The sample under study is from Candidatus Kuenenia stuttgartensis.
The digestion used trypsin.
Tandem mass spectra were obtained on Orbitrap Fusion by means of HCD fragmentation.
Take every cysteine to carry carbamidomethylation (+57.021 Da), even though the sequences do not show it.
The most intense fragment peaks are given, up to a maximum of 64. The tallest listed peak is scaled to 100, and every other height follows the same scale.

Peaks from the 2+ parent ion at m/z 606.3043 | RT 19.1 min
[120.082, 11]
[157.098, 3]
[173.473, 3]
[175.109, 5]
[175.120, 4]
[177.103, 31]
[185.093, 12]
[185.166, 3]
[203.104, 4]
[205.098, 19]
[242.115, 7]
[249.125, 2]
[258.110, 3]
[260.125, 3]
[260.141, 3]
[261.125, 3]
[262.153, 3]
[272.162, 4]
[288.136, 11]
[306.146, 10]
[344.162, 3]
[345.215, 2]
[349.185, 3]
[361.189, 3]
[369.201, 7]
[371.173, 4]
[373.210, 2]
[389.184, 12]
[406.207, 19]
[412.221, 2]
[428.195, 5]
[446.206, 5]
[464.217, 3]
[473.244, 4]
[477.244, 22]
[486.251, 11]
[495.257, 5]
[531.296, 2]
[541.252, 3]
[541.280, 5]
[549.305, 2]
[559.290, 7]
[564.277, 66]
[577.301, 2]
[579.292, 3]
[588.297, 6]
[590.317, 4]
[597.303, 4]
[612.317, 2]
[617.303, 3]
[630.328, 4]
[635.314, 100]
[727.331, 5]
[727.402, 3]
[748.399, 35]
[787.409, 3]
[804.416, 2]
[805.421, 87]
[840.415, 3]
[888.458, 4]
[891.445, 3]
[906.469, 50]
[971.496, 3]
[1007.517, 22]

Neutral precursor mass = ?
M = (m/z − 1.00728) × 2 = 1210.594 Da.

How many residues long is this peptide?
Number of residues: 13.

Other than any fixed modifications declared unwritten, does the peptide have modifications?
No, none to report.

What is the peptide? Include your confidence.
GFTTGLASAGSSR (almost certain, 99%)

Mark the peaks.
120.082 = Imm-F, 175.109 = TT-CO internal, 175.120 = y1+, 177.103 = a2+, 185.093 = TT-H2O internal, 203.104 = TT internal, 205.098 = b2+, 242.115 = TTG-H2O internal, 249.125 = FT internal, 260.125 = TTG internal, 262.153 = y2+, 272.162 = TGL internal, 288.136 = b3-H2O+, 306.146 = b3+, 349.185 = y3+, 373.210 = TTGL internal, 389.184 = b4-H2O+, 406.207 = y4+, 446.206 = b5-H2O+, 464.217 = b5+, 477.244 = y5+, 495.257 = y11-H2O++, 549.305 = a6+, 559.290 = b6-H2O+, 564.277 = y6+, 577.301 = b6+, 597.303 = parent-H2O++, 617.303 = y7-H2O+, 630.328 = b7-H2O+, 635.314 = y7+, 748.399 = y8+, 787.409 = y9-H2O+, 805.421 = y9+, 888.458 = y10-H2O+, 906.469 = y10+, 1007.517 = y11+

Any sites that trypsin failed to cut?
Zero.

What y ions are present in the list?
y1, y2, y3, y4, y5, y6, y7, y8, y9, y10 and y11.

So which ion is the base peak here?
mz=635.314; ion=y7+; description=the last 7 residues (ASAGSSR), charge 1+